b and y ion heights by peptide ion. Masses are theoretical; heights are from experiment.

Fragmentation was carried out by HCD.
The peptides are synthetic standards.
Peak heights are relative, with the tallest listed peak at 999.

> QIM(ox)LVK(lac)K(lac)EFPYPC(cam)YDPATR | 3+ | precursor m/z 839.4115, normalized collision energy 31
* 175.119 <110> y1
* 242.150 <60> b2
* 276.167 <26> y2
* 347.204 <14> y3
* 389.185 <46> b3
* 444.257 <999> y4
* 501.289 <62> b7++
* 502.269 <163> b4
* 559.283 <64> y5
* 565.810 <48> b8++
* 601.338 <218> b5
* 639.344 <5> b9++
* 687.870 <4> b10++
* 693.811 <3> y11++
* 769.402 <1> b11++
* 801.454 <188> b6
* 882.377 <2> y7
* 1001.570 <52> b7
* 1130.613 <109> b8
* 1277.681 <67> b9
* 1537.797 <9> b11

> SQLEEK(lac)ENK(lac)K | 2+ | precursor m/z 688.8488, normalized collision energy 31
* 147.113 <109> y1
* 216.098 <999> b2
* 329.182 <183> b3
* 347.229 <110> y2
* 395.719 <4> y5++
* 458.225 <68> b4
* 460.240 <18> y6++
* 461.272 <169> y3
* 524.761 <9> y7++
* 581.304 <49> y8++
* 587.267 <16> b5
* 590.314 <194> y4
* 787.383 <6> b6
* 790.430 <204> y5
* 916.426 <6> b7
* 919.473 <253> y6
* 1048.516 <366> y7
* 1161.600 <444> y8
* 1230.585 <4> b9

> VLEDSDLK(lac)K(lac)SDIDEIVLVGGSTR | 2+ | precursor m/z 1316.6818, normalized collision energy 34
* 175.119 <127> y1
* 213.160 <93> b2
* 342.202 <76> b3
* 363.199 <42> y3
* 420.220 <90> y4
* 457.229 <93> b4
* 477.242 <999> y5
* 576.310 <368> y6
* 659.288 <150> b6
* 689.394 <471> y7
* 772.372 <62> b7
* 788.462 <284> y8
* 901.547 <125> y9
* 972.488 <72> b8
* 1030.589 <160> y10
* 1145.616 <202> y11
* 1258.700 <181> y12
* 1373.727 <130> y13
* 1460.759 <496> y14
* 1660.875 <348> y15
* 1860.991 <143> y16
* 1974.075 <33> y17

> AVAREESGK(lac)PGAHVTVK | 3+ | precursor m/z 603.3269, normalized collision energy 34
* 147.113 <101> y1
* 171.113 <27> b2
* 242.150 <9> b3
* 246.181 <33> y2
* 292.182 <13> y5++
* 327.700 <12> y6++
* 347.229 <56> y3
* 356.211 <20> y7++
* 372.188 <4> b7++
* 398.251 <13> b4
* 404.737 <562> y8++
* 446.297 <52> y4
* 500.757 <21> b9++
* 504.795 <20> y9++
* 527.294 <13> b5
* 583.356 <78> y5
* 613.312 <6> b12++
* 654.393 <44> y6
* 656.336 <65> b6
* 681.842 <69> b13++
* 711.415 <173> y7
* 731.376 <24> b14++
* 743.368 <43> b7
* 781.900 <40> b15++
* 783.915 <9> y14++
* 800.390 <243> b8
* 808.468 <999> y8
* 819.434 <149> y15++
* 868.968 <10> y16++
* 1000.506 <445> b9
* 1008.584 <4> y9
* 1065.605 <4> y10
* 1154.580 <7> b11
* 1225.617 <43> b12

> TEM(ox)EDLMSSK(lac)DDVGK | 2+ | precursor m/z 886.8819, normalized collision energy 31
* 147.113 <94> y1
* 204.134 <648> y2
* 231.098 <370> b2
* 303.203 <273> y3
* 378.133 <250> b3
* 418.230 <234> y4
* 507.176 <105> b4
* 533.257 <312> y5
* 622.202 <254> b5
* 698.319 <63> y12++
* 733.373 <146> y6
* 735.287 <94> b6
* 771.837 <102> y13++
* 820.405 <418> y7
* 866.327 <65> b7
* 907.437 <999> y8
* 953.359 <15> b8
* 1038.477 <728> y9
* 1151.561 <357> y10
* 1266.588 <379> y11
* 1395.631 <177> y12
* 1470.561 <32> b12
* 1542.666 <14> y13

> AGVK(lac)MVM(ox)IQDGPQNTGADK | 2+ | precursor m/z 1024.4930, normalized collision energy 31
* 147.113 <205> y1
* 228.134 <68> b3
* 262.140 <285> y2
* 333.177 <300> y3
* 390.198 <340> y4
* 428.250 <764> b4
* 491.246 <284> y5
* 559.291 <460> b5
* 605.289 <233> y6
* 658.359 <361> b6
* 722.352 <177> b13++
* 733.348 <25> y7
* 805.395 <467> b7
* 830.400 <147> y8
* 887.422 <999> y9
* 918.479 <218> b8
* 951.440 <38> b18++
* 1002.449 <417> y10
* 1130.507 <396> y11
* 1161.564 <179> b10
* 1243.591 <328> y12
* 1390.627 <272> y13
* 1489.695 <117> y14
* 1557.740 <56> b14
* 1620.736 <110> y15

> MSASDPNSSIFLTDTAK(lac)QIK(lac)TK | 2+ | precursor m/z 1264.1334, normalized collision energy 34
* 147.113 <90> y1
* 219.080 <217> b2
* 248.160 <249> y2
* 290.117 <115> b3
* 377.149 <53> b4
* 448.277 <991> y3
* 492.176 <257> b5
* 561.361 <572> y4
* 689.419 <407> y5
* 703.272 <99> b7
* 790.304 <115> b8
* 877.336 <131> b9
* 889.535 <391> y6
* 960.572 <326> y7
* 990.420 <84> b10
* 1018.549 <83> y17++
* 1061.620 <394> y8
* 1176.647 <447> y9
* 1277.695 <999> y10
* 1390.779 <600> y11
* 1537.847 <792> y12
* 1650.931 <120> y13
* 1737.963 <128> y14

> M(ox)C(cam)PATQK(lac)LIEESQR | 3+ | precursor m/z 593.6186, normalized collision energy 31
* 175.119 <734> y1
* 260.130 <120> y4++
* 303.178 <48> y2
* 381.193 <101> y6++
* 390.210 <354> y3
* 453.196 <43> b7++
* 519.252 <357> y4
* 648.295 <826> y5
* 761.379 <999> y6
* 874.463 <656> y7
* 1074.579 <196> y8
* 1389.639 <11> b11

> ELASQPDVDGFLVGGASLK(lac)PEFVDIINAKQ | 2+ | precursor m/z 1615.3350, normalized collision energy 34
* 147.076 <87> y1
* 243.134 <251> b2
* 275.171 <260> y2
* 314.171 <118> b3
* 346.208 <225> y3
* 460.251 <354> y4
* 529.262 <74> b5
* 573.336 <218> y5
* 686.420 <179> y6
* 741.341 <65> b7
* 801.446 <225> y7
* 840.410 <76> b8
* 1047.583 <127> y9
* 1159.527 <82> b11
* 1273.679 <999> y11
* 1473.795 <133> y12
* 1858.991 <168> y17

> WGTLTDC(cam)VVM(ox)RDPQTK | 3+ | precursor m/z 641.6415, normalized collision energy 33
* 147.113 <137> y1
* 244.108 <120> b2
* 248.160 <186> y2
* 345.156 <125> b3
* 376.219 <25> y3
* 446.221 <20> y7++
* 473.272 <999> y4
* 495.755 <21> y8++
* 588.299 <14> y5
* 674.314 <24> b6
* 744.400 <52> y6
* 834.345 <67> b7
* 868.919 <135> y15++
* 888.906 <85> b15++
* 891.435 <61> y7
* 990.504 <84> y8